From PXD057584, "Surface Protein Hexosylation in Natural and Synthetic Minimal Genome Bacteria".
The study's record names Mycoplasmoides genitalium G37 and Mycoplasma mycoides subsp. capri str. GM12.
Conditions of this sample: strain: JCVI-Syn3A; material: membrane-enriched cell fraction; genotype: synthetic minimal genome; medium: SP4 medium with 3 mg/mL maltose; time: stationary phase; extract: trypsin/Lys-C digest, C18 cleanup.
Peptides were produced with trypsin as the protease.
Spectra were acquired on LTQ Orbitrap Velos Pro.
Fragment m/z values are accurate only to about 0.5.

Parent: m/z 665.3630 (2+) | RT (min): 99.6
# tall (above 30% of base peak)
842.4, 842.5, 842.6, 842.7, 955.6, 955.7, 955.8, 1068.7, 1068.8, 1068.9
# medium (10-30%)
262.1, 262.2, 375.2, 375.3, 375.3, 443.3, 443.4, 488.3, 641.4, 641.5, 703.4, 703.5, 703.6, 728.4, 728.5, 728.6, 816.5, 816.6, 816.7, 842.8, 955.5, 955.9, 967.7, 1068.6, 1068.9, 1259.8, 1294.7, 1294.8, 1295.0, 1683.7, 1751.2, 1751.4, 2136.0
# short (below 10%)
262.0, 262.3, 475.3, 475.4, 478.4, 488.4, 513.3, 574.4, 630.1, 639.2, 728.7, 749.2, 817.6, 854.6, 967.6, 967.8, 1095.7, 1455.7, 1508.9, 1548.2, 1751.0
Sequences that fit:
1. FNLLNSYFLAK, probability 90%
PTMs: none
Elemental formula: C65H96N14O16
Calculated mass: 1328.7129 Da
Precursor mass error: -1.1 ppm
Share of listed intensity explained: 26%
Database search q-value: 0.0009
Order not fixed by the main ion series: F1-N2, F8-K11
Assigned peaks: 262.2 -> b2, 375.3 -> b3, 478.4 -> y4, 488.3 -> b4, 574.4 -> a5, 641.5 -> y5, 728.5 -> y6, 842.6 -> y7, 955.7 -> y8, 1068.8 -> y9, 1095.7 -> b9-17